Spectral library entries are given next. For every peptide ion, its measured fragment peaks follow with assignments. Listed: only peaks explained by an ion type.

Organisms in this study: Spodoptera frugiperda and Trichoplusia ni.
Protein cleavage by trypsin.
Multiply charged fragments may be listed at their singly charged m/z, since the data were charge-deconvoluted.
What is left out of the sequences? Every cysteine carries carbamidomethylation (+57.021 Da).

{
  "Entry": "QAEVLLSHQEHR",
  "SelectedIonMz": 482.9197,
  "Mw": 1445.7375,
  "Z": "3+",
  "x": [172.108, 173.129, 175.119, 182.093, 183.077, 183.113, 185.165, 199.180, 200.103, 201.087, 201.124, 213.159, 225.098, 227.175, 229.118, 300.155, 311.135, 312.119, 312.178, 329.147, 342.202, 388.184, 388.675, 410.204, 411.188, 430.733, 441.220, 444.726, 494.763, 523.287, 552.254, 559.284, 569.279, 636.376, 706.337, 723.405, 775.356, 793.370, 906.454, 1001.520, 1019.539, 1118.605, 1229.638, 1247.646, 1318.685],
  "h": [5, 2, 17, 7, 11, 6, 5, 7, 3, 4, 7, 3, 7, 2, 5, 3, 5, 14, 21, 2, 3, 3, 4, 10, 10, 3, 14, 4, 3, 17, 3, 3, 40, 6, 60, 6, 8, 100, 81, 7, 72, 25, 15, 17, 11],
  "label": ["a2", "internal LS-CO", "y1", "b2-H2O", "b2-NH3", "internal LS-H2O", "internal VL-CO", "internal LL-CO", "b2", "internal AE", "internal LS", "internal VL", "internal SH", "internal LL", "internal EV", "internal AEV", "b3-H2O", "b3-NH3", "y2", "b3", "internal EVL", "y6-H2O^2", "y6-NH3^2", "b4-H2O", "b4-NH3", "b8-H2O^2", "y3", "y7-H2O^2", "b9-H2O^2", "b5-H2O", "y4-NH3", "b10-H2O^2", "y4", "b6-H2O", "y5", "b7-H2O", "y6-H2O", "y6", "y7", "y8-H2O", "y8", "y9", "y10-H2O", "y10", "y11"]
}
Confidence in the match: high, 99%